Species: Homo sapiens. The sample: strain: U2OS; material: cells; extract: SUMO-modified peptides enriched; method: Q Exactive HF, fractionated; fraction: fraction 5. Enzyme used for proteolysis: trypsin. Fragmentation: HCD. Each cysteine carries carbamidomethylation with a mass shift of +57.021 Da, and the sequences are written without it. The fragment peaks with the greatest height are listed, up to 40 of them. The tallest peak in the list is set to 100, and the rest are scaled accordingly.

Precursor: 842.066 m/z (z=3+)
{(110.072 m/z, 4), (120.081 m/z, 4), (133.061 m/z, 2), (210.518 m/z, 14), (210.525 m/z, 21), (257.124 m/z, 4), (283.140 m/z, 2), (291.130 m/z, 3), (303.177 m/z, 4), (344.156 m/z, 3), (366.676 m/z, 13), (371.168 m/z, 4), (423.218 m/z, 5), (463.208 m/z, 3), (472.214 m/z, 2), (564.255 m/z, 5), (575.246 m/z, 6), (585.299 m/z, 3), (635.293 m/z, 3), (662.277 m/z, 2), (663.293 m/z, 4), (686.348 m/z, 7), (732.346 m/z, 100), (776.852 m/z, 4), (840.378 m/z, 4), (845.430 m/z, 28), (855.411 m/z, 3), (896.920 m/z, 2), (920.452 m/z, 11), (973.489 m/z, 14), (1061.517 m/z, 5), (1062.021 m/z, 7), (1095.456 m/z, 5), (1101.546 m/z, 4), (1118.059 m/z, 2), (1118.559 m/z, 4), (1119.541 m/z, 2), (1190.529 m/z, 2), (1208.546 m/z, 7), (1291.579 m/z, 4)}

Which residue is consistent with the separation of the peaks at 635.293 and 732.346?
gap=97.053; residue=proline (P); residue mass=97.053

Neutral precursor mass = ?
With 1.00728 as the proton mass, (m/z − 1.00728) × 3 = 2523.176 Da.

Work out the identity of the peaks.
y3 +GAR = 303.177, y4 +C = 463.208, y5 +T = 564.255, y6 +A = 635.293, y7 +P = 732.346, y7++ = 366.676, y8 +L = 845.430, y8++ = 423.218, y9 +Q = 973.489, y10 +Q = 1101.546, b6 = 575.246, b7 +S = 662.277, b12 = 1095.456, b13 +L = 1208.546, b13-H2O = 1190.529, b14-H2O = 1291.579, int QQ = 257.124, int TNQ = 344.156, int NQQ = 371.168, int TNQQ = 472.214, immonium F = 120.081

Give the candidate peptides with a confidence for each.
FSN[+0.9840]GPASSTSSALTNQQLPATCGAR
P(correct): 99%
Alternative assignments: nothing close

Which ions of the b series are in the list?
b6, b7, b12 and b13.

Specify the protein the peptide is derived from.
Protein CBFA2T2 (CBFA2T2, O43439), residues 90 to 114.

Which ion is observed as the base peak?
The ion observed at m/z 732.346 is y7. It represents the last 7 residues (PATCGAR), charge 1+.

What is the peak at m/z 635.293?
That peak, m/z 635.293, is y6: the last 6 residues (ATCGAR), charge 1+.